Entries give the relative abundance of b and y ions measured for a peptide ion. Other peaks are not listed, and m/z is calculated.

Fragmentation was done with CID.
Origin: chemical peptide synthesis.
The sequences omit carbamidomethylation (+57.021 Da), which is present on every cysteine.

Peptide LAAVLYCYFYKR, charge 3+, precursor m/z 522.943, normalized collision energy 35
-----
{"mz": 185.128, "int": 70} = b2
{"mz": 256.166, "int": 40} = b3
{"mz": 355.234, "int": 40} = b4
{"mz": 468.318, "int": 30} = b5
{"mz": 550.255, "int": 140} = y7++
{"mz": 606.797, "int": 300} = y8++
{"mz": 656.331, "int": 160} = y9++
{"mz": 691.850, "int": 999} = y10++
{"mz": 727.368, "int": 170} = y11++
-----

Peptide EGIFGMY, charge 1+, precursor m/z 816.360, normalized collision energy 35
-----
{"mz": 300.155, "int": 82} = b3
{"mz": 313.122, "int": 41} = y2
{"mz": 370.143, "int": 41} = y3
{"mz": 447.224, "int": 82} = b4
{"mz": 504.245, "int": 110} = b5
{"mz": 517.212, "int": 356} = y4
{"mz": 630.296, "int": 41} = y5
{"mz": 635.286, "int": 999} = b6
-----

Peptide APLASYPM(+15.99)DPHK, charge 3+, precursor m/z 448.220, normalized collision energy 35
-----
{"mz": 169.097, "int": 166} = b2
{"mz": 191.116, "int": 28} = y3++
{"mz": 282.181, "int": 111} = b3
{"mz": 353.218, "int": 83} = b4
{"mz": 370.673, "int": 277} = y6++
{"mz": 381.224, "int": 139} = y3
{"mz": 440.250, "int": 55} = b5
{"mz": 452.205, "int": 28} = y7++
{"mz": 496.251, "int": 527} = y4
{"mz": 531.240, "int": 610} = y9++
{"mz": 587.782, "int": 999} = y10++
{"mz": 598.774, "int": 83} = b11++
{"mz": 603.314, "int": 55} = b6
{"mz": 636.308, "int": 111} = y11++
{"mz": 643.287, "int": 28} = y5
{"mz": 740.340, "int": 277} = y6
{"mz": 990.435, "int": 28} = y8
-----

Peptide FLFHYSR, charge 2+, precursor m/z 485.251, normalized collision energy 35
-----
{"mz": 175.119, "int": 50} = y1
{"mz": 261.160, "int": 290} = b2
{"mz": 262.151, "int": 110} = y2
{"mz": 281.640, "int": 190} = y4++
{"mz": 354.679, "int": 10} = b5++
{"mz": 355.174, "int": 949} = y5++
{"mz": 398.195, "int": 10} = b6++
{"mz": 408.228, "int": 50} = b3
{"mz": 411.716, "int": 220} = y6++
{"mz": 425.214, "int": 420} = y3
{"mz": 545.287, "int": 90} = b4
{"mz": 562.273, "int": 529} = y4
{"mz": 708.350, "int": 50} = b5
{"mz": 709.342, "int": 999} = y5
{"mz": 795.382, "int": 40} = b6
{"mz": 822.426, "int": 30} = y6
-----

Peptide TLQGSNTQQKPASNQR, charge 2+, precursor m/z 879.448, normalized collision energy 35
-----
{"mz": 400.219, "int": 20} = b4
{"mz": 417.220, "int": 40} = y3
{"mz": 504.252, "int": 50} = y4
{"mz": 575.290, "int": 20} = y5
{"mz": 601.294, "int": 10} = b6
{"mz": 627.826, "int": 10} = b12++
{"mz": 636.326, "int": 20} = y11++
{"mz": 672.342, "int": 999} = y6
{"mz": 679.842, "int": 70} = y12++
{"mz": 702.342, "int": 30} = b7
{"mz": 708.353, "int": 120} = y13++
{"mz": 772.382, "int": 100} = y14++
{"mz": 800.437, "int": 190} = y7
{"mz": 828.924, "int": 60} = y15++
{"mz": 830.400, "int": 70} = b8
{"mz": 928.496, "int": 100} = y8
{"mz": 958.459, "int": 60} = b9
{"mz": 1056.554, "int": 70} = y9
{"mz": 1086.554, "int": 130} = b10
{"mz": 1157.602, "int": 80} = y10
{"mz": 1183.607, "int": 20} = b11
{"mz": 1254.644, "int": 30} = b12
{"mz": 1271.645, "int": 40} = y11
{"mz": 1341.676, "int": 20} = b13
{"mz": 1358.677, "int": 30} = y12
{"mz": 1415.699, "int": 70} = y13
{"mz": 1543.757, "int": 20} = y14
{"mz": 1583.777, "int": 20} = b15
-----

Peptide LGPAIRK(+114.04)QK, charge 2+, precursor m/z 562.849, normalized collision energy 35
-----
{"mz": 275.171, "int": 30} = y2
{"mz": 339.203, "int": 60} = b4
{"mz": 393.751, "int": 40} = y5++
{"mz": 425.767, "int": 40} = b7++
{"mz": 429.269, "int": 20} = y6++
{"mz": 452.287, "int": 50} = b5
{"mz": 477.796, "int": 999} = y7++
{"mz": 489.796, "int": 140} = b8++
{"mz": 506.307, "int": 609} = y8++
{"mz": 517.309, "int": 60} = y3
{"mz": 608.388, "int": 60} = b6
{"mz": 673.410, "int": 160} = y4
{"mz": 786.494, "int": 130} = y5
{"mz": 850.526, "int": 70} = b7
{"mz": 857.532, "int": 40} = y6
{"mz": 954.584, "int": 30} = y7
{"mz": 978.584, "int": 150} = b8
{"mz": 1011.606, "int": 10} = y8
-----

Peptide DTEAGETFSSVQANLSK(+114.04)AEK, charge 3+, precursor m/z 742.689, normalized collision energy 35
-----
{"mz": 346.124, "int": 30} = b3
{"mz": 347.193, "int": 20} = y3
{"mz": 417.162, "int": 60} = b4
{"mz": 452.248, "int": 10} = y7++
{"mz": 474.183, "int": 20} = b5
{"mz": 487.767, "int": 20} = y8++
{"mz": 551.796, "int": 10} = y9++
{"mz": 589.330, "int": 20} = y4
{"mz": 601.330, "int": 20} = y10++
{"mz": 603.226, "int": 40} = b6
{"mz": 644.846, "int": 50} = y11++
{"mz": 676.362, "int": 50} = y5
{"mz": 688.362, "int": 100} = y12++
{"mz": 704.273, "int": 40} = b7
{"mz": 761.897, "int": 190} = y13++
{"mz": 789.446, "int": 10} = y6
{"mz": 812.420, "int": 410} = y14++
{"mz": 851.342, "int": 20} = b8
{"mz": 876.942, "int": 180} = y15++
{"mz": 903.489, "int": 30} = y7
{"mz": 905.453, "int": 999} = y16++
{"mz": 938.374, "int": 10} = b9
{"mz": 940.971, "int": 400} = y17++
{"mz": 974.527, "int": 20} = y8
{"mz": 975.956, "int": 20} = b18++
{"mz": 1005.492, "int": 460} = y18++
{"mz": 1040.477, "int": 10} = b19++
{"mz": 1102.585, "int": 20} = y9
-----

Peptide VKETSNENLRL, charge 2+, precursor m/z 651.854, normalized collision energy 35
-----
{"mz": 228.171, "int": 170} = b2
{"mz": 288.203, "int": 100} = y2
{"mz": 357.213, "int": 190} = b3
{"mz": 401.287, "int": 50} = y3
{"mz": 458.261, "int": 50} = b4
{"mz": 515.330, "int": 170} = y4
{"mz": 538.273, "int": 20} = y9++
{"mz": 545.293, "int": 50} = b5
{"mz": 586.307, "int": 390} = b10++
{"mz": 602.320, "int": 659} = y10++
{"mz": 644.373, "int": 180} = y5
{"mz": 659.336, "int": 20} = b6
{"mz": 758.416, "int": 180} = y6
{"mz": 788.378, "int": 50} = b7
{"mz": 845.448, "int": 330} = y7
{"mz": 902.421, "int": 40} = b8
{"mz": 946.495, "int": 639} = y8
{"mz": 1015.505, "int": 70} = b9
{"mz": 1075.538, "int": 999} = y9
-----

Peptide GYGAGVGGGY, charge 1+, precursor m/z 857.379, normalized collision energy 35
-----
{"mz": 296.124, "int": 30} = y3
{"mz": 349.151, "int": 20} = b4
{"mz": 353.146, "int": 110} = y4
{"mz": 406.172, "int": 60} = b5
{"mz": 452.214, "int": 220} = y5
{"mz": 505.241, "int": 380} = b6
{"mz": 509.235, "int": 500} = y6
{"mz": 562.262, "int": 100} = b7
{"mz": 580.273, "int": 230} = y7
{"mz": 619.283, "int": 240} = b8
{"mz": 637.294, "int": 999} = y8
{"mz": 676.305, "int": 210} = b9
{"mz": 800.357, "int": 30} = y9
-----

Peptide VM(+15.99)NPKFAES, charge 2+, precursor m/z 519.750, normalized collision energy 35
-----
{"mz": 235.092, "int": 70} = y2
{"mz": 247.111, "int": 250} = b2
{"mz": 306.130, "int": 30} = y3
{"mz": 339.676, "int": 20} = y6++
{"mz": 361.154, "int": 190} = b3
{"mz": 367.189, "int": 50} = b6++
{"mz": 396.698, "int": 20} = y7++
{"mz": 402.707, "int": 90} = b7++
{"mz": 453.198, "int": 190} = y4
{"mz": 458.207, "int": 130} = b4
{"mz": 467.229, "int": 999} = b8++
{"mz": 470.216, "int": 450} = y8++
{"mz": 581.293, "int": 50} = y5
{"mz": 586.302, "int": 50} = b5
{"mz": 678.346, "int": 350} = y6
{"mz": 733.370, "int": 80} = b6
{"mz": 792.389, "int": 609} = y7
{"mz": 804.407, "int": 310} = b7
{"mz": 933.450, "int": 260} = b8
{"mz": 939.424, "int": 30} = y8
-----

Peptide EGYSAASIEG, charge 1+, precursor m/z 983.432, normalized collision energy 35
-----
{"mz": 508.204, "int": 70} = b5
{"mz": 579.241, "int": 386} = b6
{"mz": 634.304, "int": 53} = y7
{"mz": 666.273, "int": 280} = b7
{"mz": 779.357, "int": 701} = b8
{"mz": 797.368, "int": 88} = y8
{"mz": 854.389, "int": 245} = y9
{"mz": 908.400, "int": 999} = b9
-----

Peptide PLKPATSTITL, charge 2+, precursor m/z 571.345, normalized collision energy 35
-----
{"mz": 211.144, "int": 90} = b2
{"mz": 233.150, "int": 420} = y2
{"mz": 339.239, "int": 260} = b3
{"mz": 346.234, "int": 30} = y3
{"mz": 398.732, "int": 70} = b8++
{"mz": 436.292, "int": 10} = b4
{"mz": 447.281, "int": 30} = y4
{"mz": 455.274, "int": 280} = b9++
{"mz": 466.277, "int": 20} = y9++
{"mz": 505.798, "int": 579} = b10++
{"mz": 507.329, "int": 130} = b5
{"mz": 522.819, "int": 30} = y10++
{"mz": 534.313, "int": 70} = y5
{"mz": 608.377, "int": 160} = b6
{"mz": 635.361, "int": 30} = y6
{"mz": 695.409, "int": 100} = b7
{"mz": 706.398, "int": 30} = y7
{"mz": 796.456, "int": 200} = b8
{"mz": 803.451, "int": 470} = y8
{"mz": 909.540, "int": 999} = b9
{"mz": 931.546, "int": 200} = y9
{"mz": 1010.588, "int": 60} = b10
{"mz": 1044.630, "int": 20} = y10
-----

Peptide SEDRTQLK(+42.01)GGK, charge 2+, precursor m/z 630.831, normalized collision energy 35
-----
{"mz": 204.134, "int": 30} = y2
{"mz": 217.082, "int": 10} = b2
{"mz": 261.156, "int": 190} = y3
{"mz": 431.261, "int": 230} = y4
{"mz": 465.280, "int": 480} = y8++
{"mz": 488.210, "int": 40} = b4
{"mz": 500.757, "int": 40} = b8++
{"mz": 522.793, "int": 999} = y9++
{"mz": 544.345, "int": 100} = y5
{"mz": 557.778, "int": 20} = b10++
{"mz": 587.315, "int": 20} = y10++
{"mz": 589.258, "int": 20} = b5
{"mz": 672.404, "int": 20} = y6
{"mz": 717.316, "int": 110} = b6
{"mz": 773.452, "int": 90} = y7
{"mz": 830.400, "int": 230} = b7
{"mz": 1000.506, "int": 460} = b8
{"mz": 1044.580, "int": 20} = y9
{"mz": 1057.527, "int": 120} = b9
{"mz": 1114.549, "int": 150} = b10
-----